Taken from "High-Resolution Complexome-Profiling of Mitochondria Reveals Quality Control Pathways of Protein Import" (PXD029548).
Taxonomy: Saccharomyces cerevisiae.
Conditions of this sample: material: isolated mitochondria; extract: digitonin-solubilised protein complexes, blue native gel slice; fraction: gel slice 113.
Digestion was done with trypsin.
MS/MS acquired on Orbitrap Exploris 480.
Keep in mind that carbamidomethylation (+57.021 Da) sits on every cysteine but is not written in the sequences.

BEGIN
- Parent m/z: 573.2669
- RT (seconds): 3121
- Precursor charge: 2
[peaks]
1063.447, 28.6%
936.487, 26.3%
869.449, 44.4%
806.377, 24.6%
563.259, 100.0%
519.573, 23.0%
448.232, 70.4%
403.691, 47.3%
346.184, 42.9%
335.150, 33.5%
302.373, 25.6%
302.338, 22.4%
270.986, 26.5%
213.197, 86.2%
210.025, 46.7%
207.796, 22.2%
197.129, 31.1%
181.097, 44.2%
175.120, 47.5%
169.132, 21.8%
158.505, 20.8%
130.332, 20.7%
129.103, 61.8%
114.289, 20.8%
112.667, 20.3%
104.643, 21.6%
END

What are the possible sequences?
(-17.03)-QLDDKDICR - 99%

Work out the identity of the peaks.
175.120 y1+
197.129 a2+
335.150 y2+
346.184 y5++
403.691 y6++
448.232 y3+
563.259 y4+
806.377 y6+